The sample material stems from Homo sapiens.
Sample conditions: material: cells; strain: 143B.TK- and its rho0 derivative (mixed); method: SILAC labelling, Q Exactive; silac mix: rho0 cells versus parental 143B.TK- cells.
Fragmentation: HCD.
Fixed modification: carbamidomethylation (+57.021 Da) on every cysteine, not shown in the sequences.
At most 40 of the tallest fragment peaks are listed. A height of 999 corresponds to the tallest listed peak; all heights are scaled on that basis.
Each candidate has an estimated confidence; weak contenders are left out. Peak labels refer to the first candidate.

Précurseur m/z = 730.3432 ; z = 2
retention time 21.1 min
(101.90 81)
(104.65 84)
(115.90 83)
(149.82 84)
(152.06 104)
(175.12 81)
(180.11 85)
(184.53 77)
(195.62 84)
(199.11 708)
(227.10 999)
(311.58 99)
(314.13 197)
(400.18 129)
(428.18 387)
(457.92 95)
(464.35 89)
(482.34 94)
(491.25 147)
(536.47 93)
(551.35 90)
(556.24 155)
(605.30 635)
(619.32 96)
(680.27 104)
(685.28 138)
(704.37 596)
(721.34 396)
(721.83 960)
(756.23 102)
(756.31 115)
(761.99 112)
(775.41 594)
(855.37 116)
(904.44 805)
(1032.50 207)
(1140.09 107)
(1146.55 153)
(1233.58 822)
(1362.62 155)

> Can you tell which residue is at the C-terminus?
R (arginine).

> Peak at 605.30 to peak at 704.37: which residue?
Subtraction gives 99.07, which matches the residue mass of valine (V) (99.07).

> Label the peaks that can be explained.
* 175.12 = y1
* 491.25 = y5
* 605.30 = y6
* 704.37 = y7
* 775.41 = y8
* 904.44 = y9
* 1032.50 = y10
* 1146.55 = y11
* 1233.58 = y12
* 1362.62 = y13
* 227.10 = b2
* 314.13 = b3
* 428.18 = b4
* 556.24 = b5
* 685.28 = b6
* 756.31 = b7
* 199.11 = a2
* 400.18 = a4
* 721.34 = prec-18(2+)
* 721.83 = prec-17(2+)

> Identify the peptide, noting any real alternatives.
PESNQEAVNSSAAR (confident)

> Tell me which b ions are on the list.
b2, b3, b4, b5, b6 and b7.

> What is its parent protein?
E3 ubiquitin-protein ligase TRIP12 (TRIP12, Q14669), residues 359 to 372.